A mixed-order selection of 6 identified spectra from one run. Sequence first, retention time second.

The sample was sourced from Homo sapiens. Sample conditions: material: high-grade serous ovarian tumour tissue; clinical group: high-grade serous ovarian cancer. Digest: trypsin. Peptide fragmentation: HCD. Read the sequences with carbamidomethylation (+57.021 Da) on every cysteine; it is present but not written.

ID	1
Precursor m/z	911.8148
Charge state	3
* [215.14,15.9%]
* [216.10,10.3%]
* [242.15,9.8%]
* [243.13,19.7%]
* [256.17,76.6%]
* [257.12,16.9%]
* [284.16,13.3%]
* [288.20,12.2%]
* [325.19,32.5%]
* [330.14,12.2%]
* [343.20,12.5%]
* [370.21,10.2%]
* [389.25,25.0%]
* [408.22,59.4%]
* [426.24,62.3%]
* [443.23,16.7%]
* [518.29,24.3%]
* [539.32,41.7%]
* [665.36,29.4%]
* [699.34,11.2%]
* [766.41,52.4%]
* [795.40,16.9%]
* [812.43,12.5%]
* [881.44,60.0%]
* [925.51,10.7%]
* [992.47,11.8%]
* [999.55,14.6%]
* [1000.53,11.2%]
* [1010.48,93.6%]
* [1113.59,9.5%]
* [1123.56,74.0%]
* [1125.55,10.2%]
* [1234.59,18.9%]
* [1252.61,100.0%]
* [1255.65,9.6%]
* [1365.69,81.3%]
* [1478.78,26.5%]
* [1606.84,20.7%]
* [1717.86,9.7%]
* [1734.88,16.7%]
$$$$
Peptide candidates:
* (+43.01)-VISTITNNIQQIIEIEDTFETLR (near certain)
Fragment assignments:
215.14 TI internal
216.10 TN internal
242.15 IQ internal
243.13 IE internal
256.17 b2
257.12 QQ internal
288.20 y2
325.19 b3-H2O
330.14 TNN internal
343.20 b3
370.21 IQQ internal
389.25 y3
426.24 b4-H2O
443.23 ITNN internal
518.29 y4
539.32 b5-H2O
665.36 y5
766.41 y6
795.40 y13-NH3 2+
881.44 y7
992.47 y8-H2O
999.55 b9
1010.48 y8
1123.56 y9
1234.59 y10-H2O
1252.61 y10
1365.69 y11
1478.78 y12
1606.84 y13
1717.86 y14-NH3
1734.88 y14
Eluted at 257.0 min

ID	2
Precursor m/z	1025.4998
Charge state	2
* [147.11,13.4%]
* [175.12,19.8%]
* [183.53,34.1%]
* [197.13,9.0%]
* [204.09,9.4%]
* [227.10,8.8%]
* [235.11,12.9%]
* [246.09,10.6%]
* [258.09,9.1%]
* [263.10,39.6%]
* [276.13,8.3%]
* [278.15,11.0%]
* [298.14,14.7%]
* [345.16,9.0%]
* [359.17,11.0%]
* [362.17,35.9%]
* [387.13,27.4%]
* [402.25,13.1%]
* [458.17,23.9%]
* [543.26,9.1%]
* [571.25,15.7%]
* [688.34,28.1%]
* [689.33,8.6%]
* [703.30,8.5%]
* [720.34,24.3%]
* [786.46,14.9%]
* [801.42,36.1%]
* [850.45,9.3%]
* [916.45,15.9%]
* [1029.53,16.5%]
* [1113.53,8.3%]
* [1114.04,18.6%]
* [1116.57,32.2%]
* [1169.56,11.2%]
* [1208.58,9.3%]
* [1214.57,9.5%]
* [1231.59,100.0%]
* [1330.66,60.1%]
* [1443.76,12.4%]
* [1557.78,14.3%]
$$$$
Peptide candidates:
* DFVMNLVN(+0.98)SLDIGNDNIR (near certain)
Fragment assignments:
175.12 y1
235.11 a2
246.09 MN internal
263.10 b2
345.16 VMN internal
359.17 MNL internal
362.17 b3
402.25 y3
688.34 y6
720.34 b6
801.42 y7
916.45 y8
1029.53 y9
1116.57 y10
1214.57 y11-NH3
1231.59 y11
1330.66 y12
1443.76 y13
Eluted at 227.4 min

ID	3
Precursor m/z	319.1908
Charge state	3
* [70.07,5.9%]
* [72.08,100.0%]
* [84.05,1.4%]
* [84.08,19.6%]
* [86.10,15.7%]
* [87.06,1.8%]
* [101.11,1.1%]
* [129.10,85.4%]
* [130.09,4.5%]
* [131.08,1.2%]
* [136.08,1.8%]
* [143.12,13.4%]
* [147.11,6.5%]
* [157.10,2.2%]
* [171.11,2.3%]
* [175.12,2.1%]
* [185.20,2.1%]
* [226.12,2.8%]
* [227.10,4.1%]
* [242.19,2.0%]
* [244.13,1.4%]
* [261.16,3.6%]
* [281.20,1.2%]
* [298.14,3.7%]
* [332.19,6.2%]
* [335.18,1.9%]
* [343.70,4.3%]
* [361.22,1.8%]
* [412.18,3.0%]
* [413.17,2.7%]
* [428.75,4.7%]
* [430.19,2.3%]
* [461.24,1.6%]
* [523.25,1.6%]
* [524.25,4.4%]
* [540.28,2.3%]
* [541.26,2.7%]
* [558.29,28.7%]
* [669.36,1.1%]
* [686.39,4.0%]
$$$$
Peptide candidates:
* VGLKPEANK (near certain)
Fragment assignments:
70.07 immonium P
72.08 immonium V
84.05 immonium E-H2O
84.08 immonium K-NH3
86.10 immonium L/I
87.06 immonium N
101.11 immonium K
129.10 a2
130.09 y1-NH3
131.08 y2 2+
143.12 GL-CO internal
147.11 y1
157.10 b2
171.11 GL internal
227.10 PE internal
242.19 a3
244.13 y2-NH3
261.16 y2
298.14 PEA internal
332.19 y3
335.18 y6-NH3 2+
343.70 y6 2+
412.18 PEAN internal
428.75 y8 2+
461.24 y4
540.28 y5-H2O
541.26 y5-NH3
558.29 y5
669.36 y6-NH3
686.39 y6
Eluted at 28.6 min

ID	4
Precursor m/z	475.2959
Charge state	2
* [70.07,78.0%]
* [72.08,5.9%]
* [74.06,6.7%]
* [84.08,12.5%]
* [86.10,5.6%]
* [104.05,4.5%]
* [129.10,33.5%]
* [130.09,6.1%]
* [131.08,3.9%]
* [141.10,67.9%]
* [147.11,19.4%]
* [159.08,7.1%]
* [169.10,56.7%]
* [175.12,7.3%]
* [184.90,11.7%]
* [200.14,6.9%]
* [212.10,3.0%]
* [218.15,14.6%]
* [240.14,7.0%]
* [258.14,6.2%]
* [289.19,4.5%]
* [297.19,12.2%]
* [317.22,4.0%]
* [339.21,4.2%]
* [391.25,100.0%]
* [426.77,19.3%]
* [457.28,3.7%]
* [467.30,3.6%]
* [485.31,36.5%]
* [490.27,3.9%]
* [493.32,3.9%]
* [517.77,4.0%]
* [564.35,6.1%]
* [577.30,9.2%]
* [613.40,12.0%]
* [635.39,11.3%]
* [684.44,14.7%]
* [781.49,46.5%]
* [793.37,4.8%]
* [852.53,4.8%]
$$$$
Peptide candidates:
* PAPAKPVAAK (near certain)
Fragment assignments:
70.07 immonium P
72.08 immonium V
84.08 immonium K-NH3
129.10 y1-H2O
130.09 y1-NH3
141.10 a2
147.11 y1
169.10 b2
200.14 y2-H2O
218.15 y2
240.14 APA internal
289.19 y3
297.19 PAK internal
339.21 PVAA internal
391.25 y8 2+
426.77 y9 2+
485.31 y5
493.32 PAKPV internal
564.35 PAKPVA internal
613.40 y6
684.44 y7
781.49 y8
852.53 y9
Eluted at 20.9 min

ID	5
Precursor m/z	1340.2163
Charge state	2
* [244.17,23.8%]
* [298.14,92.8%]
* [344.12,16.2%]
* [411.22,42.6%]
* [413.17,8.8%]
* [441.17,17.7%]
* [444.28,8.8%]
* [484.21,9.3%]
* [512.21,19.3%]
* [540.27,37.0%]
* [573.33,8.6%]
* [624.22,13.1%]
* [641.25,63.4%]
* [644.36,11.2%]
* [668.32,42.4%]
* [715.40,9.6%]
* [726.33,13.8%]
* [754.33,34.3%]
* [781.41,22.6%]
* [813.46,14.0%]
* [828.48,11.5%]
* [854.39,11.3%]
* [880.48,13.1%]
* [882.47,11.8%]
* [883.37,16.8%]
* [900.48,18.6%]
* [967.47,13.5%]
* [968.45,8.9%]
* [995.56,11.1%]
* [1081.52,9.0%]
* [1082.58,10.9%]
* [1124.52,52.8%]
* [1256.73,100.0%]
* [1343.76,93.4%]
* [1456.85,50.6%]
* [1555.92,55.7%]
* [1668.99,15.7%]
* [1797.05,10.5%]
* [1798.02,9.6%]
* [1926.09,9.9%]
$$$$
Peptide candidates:
* (+43.01)-NADPAELEQIVLSPAFILAAESLPK (near certain)
Fragment assignments:
244.17 y2
298.14 PAE internal
344.12 b3
411.22 PAEL internal
413.17 DPAE internal
441.17 b4
444.28 y4
512.21 b5
540.27 PAELE internal
573.33 y5
624.22 b6-NH3
641.25 b6
644.36 y6
668.32 PAELEQ internal
715.40 y7
754.33 b7
828.48 y8
1124.52 b10
1256.73 y12
1343.76 y13
1456.85 y14
1555.92 y15
1668.99 y16
1797.05 y17
1926.09 y18
Eluted at 254.3 min

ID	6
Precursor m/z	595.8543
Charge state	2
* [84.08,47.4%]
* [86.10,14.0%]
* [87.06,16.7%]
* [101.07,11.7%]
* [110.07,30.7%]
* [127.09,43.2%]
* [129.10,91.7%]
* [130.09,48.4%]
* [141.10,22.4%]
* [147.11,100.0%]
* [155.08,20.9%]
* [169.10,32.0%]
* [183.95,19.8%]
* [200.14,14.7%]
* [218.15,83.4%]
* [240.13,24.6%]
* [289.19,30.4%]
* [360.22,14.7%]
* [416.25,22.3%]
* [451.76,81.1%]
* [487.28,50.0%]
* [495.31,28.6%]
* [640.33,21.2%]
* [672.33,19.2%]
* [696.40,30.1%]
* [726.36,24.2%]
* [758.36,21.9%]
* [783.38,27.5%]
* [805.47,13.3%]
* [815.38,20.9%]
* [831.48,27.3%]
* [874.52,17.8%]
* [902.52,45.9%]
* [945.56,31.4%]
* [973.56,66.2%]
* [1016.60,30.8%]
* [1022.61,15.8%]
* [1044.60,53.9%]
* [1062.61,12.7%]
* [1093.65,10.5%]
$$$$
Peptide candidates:
* PAAVRPPAAAAAK (near certain)
Fragment assignments:
84.08 immonium K-NH3
129.10 y1-H2O
130.09 y1-NH3
141.10 a2
147.11 y1
169.10 b2
200.14 y2-H2O
218.15 y2
240.13 b3
289.19 y3
360.22 y4
416.25 b9 2+
451.76 b10 2+
487.28 b11 2+
495.31 b5
696.40 y8
831.48 b9
874.52 a10
902.52 b10
945.56 a11
973.56 b11
1016.60 a12
1022.61 y11
1044.60 b12
1093.65 y12
Eluted at 46.2 min